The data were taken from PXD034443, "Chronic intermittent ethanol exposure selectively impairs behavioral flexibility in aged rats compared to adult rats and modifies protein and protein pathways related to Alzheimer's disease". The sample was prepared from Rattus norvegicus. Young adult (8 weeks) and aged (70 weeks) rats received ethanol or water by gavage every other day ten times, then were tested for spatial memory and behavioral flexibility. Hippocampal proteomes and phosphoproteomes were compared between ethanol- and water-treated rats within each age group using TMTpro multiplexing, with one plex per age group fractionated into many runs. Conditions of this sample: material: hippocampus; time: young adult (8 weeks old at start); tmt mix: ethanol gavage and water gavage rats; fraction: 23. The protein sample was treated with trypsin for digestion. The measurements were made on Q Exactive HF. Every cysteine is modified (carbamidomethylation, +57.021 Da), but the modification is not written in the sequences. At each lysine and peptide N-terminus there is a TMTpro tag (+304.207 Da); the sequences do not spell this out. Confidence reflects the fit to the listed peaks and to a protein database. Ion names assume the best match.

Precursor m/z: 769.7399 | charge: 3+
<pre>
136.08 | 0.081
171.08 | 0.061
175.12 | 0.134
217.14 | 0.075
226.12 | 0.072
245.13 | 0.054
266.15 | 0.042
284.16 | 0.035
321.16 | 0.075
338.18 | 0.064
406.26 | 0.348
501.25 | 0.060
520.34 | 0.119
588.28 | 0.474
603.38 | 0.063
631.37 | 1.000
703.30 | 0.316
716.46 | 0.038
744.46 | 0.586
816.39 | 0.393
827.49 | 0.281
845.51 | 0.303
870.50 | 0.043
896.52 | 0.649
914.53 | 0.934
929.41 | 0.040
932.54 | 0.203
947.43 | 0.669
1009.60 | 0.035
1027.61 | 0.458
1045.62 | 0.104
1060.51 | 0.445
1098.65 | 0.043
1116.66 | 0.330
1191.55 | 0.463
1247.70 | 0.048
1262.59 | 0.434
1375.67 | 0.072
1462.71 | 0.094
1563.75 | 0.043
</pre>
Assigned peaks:
631.37  b3
914.53  b6-H2O
947.43  y7
744.46  b4
588.28  y4
1191.55  y9
1027.61  b7-H2O
1060.51  y8
1262.59  y10
816.39  y6
406.26  b1
1116.66  b8
703.30  y5
845.51  b5
827.49  b5-H2O
932.54  b6
175.12  y1
1045.62  b7
1462.71  y12
136.08  immonium Y
217.14  int ML-CO
321.16  y2-NH3
1375.67  y11
226.12  int PQ
338.18  y2
603.38  a3
501.25  y3
245.13  int ML
1247.70  b9
1563.75  y13
1098.65  b8-H2O
929.41  y7-H2O
716.46  a4
Peptide matches:
* TPQLTSLAMLMLDSYYR: 0.99
Modified residues: only the fixed ones | Molecular formula: C97[13C]7H168N22[15N]2O30S2 | Calculated monoisotopic mass: 2306.1975 Da | Explained intensity: 90% | Bond coverage: 15 of 16